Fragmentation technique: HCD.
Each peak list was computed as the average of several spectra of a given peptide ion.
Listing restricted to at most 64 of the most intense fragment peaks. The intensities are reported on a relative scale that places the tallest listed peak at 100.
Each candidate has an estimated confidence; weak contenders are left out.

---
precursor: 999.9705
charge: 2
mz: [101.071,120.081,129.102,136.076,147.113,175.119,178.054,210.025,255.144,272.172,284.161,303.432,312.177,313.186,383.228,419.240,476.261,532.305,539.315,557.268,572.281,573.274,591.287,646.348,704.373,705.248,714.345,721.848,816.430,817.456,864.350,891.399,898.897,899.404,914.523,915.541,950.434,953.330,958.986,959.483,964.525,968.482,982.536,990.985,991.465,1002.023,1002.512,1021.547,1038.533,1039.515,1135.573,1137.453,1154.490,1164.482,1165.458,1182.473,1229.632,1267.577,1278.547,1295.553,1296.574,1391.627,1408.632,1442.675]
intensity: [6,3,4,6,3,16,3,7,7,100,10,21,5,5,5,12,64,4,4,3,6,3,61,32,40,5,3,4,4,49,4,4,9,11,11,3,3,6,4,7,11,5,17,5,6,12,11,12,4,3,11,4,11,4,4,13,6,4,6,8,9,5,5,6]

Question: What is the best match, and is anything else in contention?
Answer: IAQEDC[Trioxidation]RNGFLLDGFPR (confident)

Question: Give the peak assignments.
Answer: 175.119 = y1, 272.172 = y2, 419.240 = y3, 476.261 = y4, 591.287 = y5, 704.373 = y6, 817.456 = y7, 964.525 = y8, 1021.547 = y9, 1135.573 = y10, 646.348 = y11++, 1442.675 = y12, 721.848 = y12++, 313.186 = b3, 864.350 = b7, 1182.473 = b10, 1295.553 = b11, 255.144 = y2-NH3, 573.274 = y5-H2O, 898.897 = y15-H2O++, 899.404 = y15-NH3++, 1164.482 = b10-H2O, 1165.458 = b10-NH3, 1278.547 = b11-NH3, 1391.627 = b12-NH3, 1154.490 = a10, 1267.577 = a11, 991.465 = prec-NH3++, 101.071 = imm Q, 120.081 = imm F, 1296.574 = b11 iso1